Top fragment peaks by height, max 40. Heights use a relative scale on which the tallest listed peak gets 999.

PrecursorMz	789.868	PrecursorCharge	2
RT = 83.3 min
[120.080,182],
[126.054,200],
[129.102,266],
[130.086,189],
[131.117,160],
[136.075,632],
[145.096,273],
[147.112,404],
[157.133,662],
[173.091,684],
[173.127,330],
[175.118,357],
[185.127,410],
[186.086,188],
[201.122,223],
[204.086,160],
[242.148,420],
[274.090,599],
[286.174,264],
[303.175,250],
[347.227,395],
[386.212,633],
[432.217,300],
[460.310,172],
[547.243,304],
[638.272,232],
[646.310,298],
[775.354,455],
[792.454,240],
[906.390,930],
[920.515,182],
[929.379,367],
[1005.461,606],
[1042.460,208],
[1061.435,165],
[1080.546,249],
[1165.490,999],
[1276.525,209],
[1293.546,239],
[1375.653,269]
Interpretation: TALQC[+57.0215]VMEVDEQR
Confidence: very high
Formula: C63H107N19O24S2
Calculated mass: 1577.7178 Da
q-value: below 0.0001
Protein match: ATP-binding cassette sub-family F member 2 (ABCF2, A0A671YEQ8)
Residues: 212-224
Stretches of unproven order: T1-A2
Fragment annotation:
175.118 → y1
303.175 → y2
432.217 → y3
547.243 → y4
646.310 → y5
775.354 → y6
906.390 → y7
1005.461 → y8
1165.490 → y9
1293.546 → y10
173.091 → b2
286.174 → b3
1276.525 → y10-NH3
638.272 → y10-H2O^2
145.096 → a2
157.133 → int AL-CO
185.127 → int AL
242.148 → int LQ

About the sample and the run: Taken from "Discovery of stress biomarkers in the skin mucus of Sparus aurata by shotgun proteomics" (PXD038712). The sample originates from Sparus aurata. Sample details: material: skin mucus; treatment: repeated net-handling. Enzyme used for proteolysis: trypsin. The mass spectrometer used for acquisition was Q Exactive.